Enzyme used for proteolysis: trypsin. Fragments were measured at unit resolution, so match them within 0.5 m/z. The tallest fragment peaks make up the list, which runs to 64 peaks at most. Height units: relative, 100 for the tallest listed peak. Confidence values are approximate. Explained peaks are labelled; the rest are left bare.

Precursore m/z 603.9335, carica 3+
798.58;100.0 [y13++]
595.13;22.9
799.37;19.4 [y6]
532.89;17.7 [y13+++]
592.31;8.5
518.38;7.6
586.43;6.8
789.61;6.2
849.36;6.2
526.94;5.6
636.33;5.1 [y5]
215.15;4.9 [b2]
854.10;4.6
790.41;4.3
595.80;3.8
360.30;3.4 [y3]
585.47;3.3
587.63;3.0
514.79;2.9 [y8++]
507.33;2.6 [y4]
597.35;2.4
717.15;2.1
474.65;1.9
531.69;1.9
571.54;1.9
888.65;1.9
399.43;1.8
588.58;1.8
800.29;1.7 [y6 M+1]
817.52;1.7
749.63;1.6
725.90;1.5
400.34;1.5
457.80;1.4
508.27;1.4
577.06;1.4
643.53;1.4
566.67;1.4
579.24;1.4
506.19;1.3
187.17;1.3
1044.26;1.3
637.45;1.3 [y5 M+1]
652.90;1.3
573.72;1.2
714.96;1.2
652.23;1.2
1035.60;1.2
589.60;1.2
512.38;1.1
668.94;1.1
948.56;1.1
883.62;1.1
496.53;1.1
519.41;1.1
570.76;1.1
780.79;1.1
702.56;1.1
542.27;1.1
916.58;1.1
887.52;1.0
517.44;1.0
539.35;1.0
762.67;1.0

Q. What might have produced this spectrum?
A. ITPAHDFNDYEM[Oxidation]GQR
Assignment confidence: almost certain, 99%
Alternatives: n/a